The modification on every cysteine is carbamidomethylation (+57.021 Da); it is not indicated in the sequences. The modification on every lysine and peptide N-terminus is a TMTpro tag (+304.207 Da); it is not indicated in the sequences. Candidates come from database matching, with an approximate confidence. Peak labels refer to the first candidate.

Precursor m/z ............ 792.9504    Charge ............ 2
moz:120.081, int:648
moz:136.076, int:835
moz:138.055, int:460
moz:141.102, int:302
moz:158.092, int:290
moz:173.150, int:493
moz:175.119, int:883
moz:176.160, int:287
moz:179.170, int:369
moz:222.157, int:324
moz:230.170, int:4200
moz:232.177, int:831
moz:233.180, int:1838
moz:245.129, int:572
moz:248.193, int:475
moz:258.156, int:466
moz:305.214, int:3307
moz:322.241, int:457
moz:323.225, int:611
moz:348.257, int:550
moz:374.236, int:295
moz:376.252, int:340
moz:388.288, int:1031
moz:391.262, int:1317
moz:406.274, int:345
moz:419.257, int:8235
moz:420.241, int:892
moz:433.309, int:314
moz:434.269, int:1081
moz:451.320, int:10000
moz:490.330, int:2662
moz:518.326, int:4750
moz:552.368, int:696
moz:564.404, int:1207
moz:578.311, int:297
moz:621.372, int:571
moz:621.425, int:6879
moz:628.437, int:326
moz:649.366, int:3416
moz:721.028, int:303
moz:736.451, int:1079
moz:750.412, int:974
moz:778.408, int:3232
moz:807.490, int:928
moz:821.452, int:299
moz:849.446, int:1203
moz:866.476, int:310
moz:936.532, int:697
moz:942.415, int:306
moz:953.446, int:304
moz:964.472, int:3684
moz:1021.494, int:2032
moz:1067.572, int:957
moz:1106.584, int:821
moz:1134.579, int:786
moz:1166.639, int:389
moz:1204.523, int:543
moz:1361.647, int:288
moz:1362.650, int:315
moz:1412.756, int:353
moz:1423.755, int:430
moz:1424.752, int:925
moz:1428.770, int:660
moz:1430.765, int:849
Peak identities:
whole tag: 305.21
a1: 391.26
b1: 419.26
y1-H2O: 433.31
y1: 451.32
a2: 490.33
b2: 518.33
y2: 564.40
a3: 621.37
y3: 621.43
b3: 649.37
y4: 736.45
a4: 750.41
b4: 778.41
y5: 807.49
a5: 821.45
b5: 849.45
y6: 936.53
b6: 964.47
b7: 1021.49
y7: 1067.57
a8: 1106.58
b8: 1134.58
y8: 1166.64
Top hit: NVMEADGIK - 99%
Monoisotopic mass: 1583.8838 Da
Mass error: +1.5 ppm
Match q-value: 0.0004
Neutral mass: 1583.886 Da

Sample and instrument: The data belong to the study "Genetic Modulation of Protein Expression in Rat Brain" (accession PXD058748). The sample under study is from Rattus norvegicus. The sample: material: whole brain. Protease used: trypsin. The fragmentation method was HCD, and the measurements were made on Orbitrap Fusion.